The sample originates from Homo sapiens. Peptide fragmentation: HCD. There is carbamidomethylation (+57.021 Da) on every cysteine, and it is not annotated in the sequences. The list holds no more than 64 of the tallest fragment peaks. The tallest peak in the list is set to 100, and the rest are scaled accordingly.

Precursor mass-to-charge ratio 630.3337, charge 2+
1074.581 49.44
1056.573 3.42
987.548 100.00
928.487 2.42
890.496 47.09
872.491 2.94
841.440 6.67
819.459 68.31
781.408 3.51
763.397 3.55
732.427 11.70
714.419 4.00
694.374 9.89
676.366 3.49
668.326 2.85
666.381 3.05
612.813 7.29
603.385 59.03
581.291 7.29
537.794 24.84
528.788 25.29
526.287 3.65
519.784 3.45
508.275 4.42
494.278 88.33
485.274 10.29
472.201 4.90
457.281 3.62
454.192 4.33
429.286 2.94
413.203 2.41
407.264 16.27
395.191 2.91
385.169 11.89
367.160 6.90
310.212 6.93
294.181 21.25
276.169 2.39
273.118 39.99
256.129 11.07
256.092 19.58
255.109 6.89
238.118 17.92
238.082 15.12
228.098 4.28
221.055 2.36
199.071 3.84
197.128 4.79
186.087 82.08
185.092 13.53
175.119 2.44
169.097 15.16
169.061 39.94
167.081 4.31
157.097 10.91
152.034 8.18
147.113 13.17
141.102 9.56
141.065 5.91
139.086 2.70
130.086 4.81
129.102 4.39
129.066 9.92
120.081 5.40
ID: GQSPASEPVLFK (almost certain)
Modified residues: none
Share of listed intensity explained: 87%
Protein match: Fibronectin type III domain-containing protein 5 (FNDC5, Q8NAU1)
Protein's organism: Homo sapiens
Neutral mass: 1258.653 Da
Order taken from the database: G1-Q2, P8-V9
What each peak is: 987.548 -> y9 | 494.278 -> y9++ | 186.087 -> b2 | 819.459 -> y7 | 603.385 -> y5 | 1074.581 -> y10 | 890.496 -> y8 | 273.118 -> b3 | 169.061 -> b2-NH3 | 528.788 -> y10-H2O++ | 537.794 -> y10++ | 294.181 -> y2 | 256.092 -> b3-NH3 | 238.118 -> int(SPA-H2O) | 407.264 -> y3 | 169.097 -> int(PA) | 185.092 -> int(SP) | 147.113 -> y1 | 385.169 -> int(PASE) | 732.427 -> y6 | 256.129 -> int(SPA) | 157.097 -> int(SP-CO) | 485.274 -> y9-H2O++ | 141.102 -> int(PA-CO) | 581.291 -> int(PASEPV) | 310.212 -> int(PVL) | 255.109 -> b3-H2O | 120.081 -> F immonium | 130.086 -> y1-NH3 | 197.128 -> int(PV) | 129.102 -> y1-H2O | 167.081 -> int(SP-H2O) | 714.419 -> y6-H2O | 457.281 -> int(PVLF) | 1056.573 -> y10-H2O | 872.491 -> y8-H2O | 413.203 -> int(SEPV) | 276.169 -> y2-H2O